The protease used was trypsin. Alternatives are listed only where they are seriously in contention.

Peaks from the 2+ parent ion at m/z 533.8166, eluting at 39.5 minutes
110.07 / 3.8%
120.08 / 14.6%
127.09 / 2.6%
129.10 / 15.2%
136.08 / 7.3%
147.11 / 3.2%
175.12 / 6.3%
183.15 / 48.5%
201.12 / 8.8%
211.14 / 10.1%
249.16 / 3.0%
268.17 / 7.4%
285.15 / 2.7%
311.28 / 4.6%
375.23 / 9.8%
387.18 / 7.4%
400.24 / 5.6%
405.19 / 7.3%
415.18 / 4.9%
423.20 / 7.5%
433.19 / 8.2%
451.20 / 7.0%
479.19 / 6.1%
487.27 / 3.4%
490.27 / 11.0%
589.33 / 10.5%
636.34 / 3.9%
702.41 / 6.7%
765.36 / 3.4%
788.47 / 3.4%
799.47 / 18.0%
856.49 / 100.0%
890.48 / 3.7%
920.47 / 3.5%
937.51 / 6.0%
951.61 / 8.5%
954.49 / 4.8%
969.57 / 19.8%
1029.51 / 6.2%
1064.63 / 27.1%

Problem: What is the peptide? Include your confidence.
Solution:
1) PIGPLVDSLR (99%)

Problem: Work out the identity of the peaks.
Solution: 175.12 -> y1, 490.27 -> y4, 589.33 -> y5, 702.41 -> y6, 799.47 -> y7, 400.24 -> y7(2+), 856.49 -> y8, 969.57 -> y9, 211.14 -> b2, 268.17 -> b3, 183.15 -> a2, 201.12 -> internal SL